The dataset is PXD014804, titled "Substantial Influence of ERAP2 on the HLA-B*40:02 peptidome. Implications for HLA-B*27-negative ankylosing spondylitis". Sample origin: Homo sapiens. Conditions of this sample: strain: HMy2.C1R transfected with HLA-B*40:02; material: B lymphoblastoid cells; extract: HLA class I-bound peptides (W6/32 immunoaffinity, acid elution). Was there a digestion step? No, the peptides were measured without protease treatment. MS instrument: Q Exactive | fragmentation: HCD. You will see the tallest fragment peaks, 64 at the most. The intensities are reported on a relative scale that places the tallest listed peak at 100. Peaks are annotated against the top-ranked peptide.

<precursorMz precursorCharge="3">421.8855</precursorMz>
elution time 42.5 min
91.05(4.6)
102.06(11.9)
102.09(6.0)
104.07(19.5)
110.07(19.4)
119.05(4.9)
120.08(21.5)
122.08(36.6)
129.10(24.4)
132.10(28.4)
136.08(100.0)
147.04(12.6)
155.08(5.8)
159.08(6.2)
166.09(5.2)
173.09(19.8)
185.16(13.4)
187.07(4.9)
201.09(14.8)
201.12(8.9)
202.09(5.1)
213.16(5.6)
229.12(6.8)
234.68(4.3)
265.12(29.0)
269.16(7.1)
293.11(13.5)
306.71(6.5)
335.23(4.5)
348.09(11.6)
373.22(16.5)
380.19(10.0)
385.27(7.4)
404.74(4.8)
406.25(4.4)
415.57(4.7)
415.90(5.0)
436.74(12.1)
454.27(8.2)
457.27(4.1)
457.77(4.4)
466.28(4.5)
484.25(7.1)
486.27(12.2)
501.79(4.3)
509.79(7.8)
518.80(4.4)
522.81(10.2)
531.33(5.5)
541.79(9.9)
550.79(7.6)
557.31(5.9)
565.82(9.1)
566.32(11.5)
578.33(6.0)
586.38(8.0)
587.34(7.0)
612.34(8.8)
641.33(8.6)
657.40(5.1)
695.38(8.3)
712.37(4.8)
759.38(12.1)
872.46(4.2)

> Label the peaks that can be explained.
imm(E) (102.06), imm(H) (110.07), y1+ (132.10), imm(Y) (136.08), a2+ (265.12), y2+ (269.16), b2+ (293.11), y6++ (380.19), y7-CH4SO++ (404.74), y7++ (436.74), y8-CH4SO++ (454.27), y4+ (484.25), y8++ (486.27), y9-CH4SO++ (518.80), y9-H2O++ (541.79), y9++ (550.79), y6-CH4SO+ (695.38), y6+ (759.38), y7+ (872.46)

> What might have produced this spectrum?
* YEVIM(+15.99)KSQHL, secure

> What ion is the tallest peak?
Peak m/z 136.08 -> imm(Y): the immonium ion of tyrosine.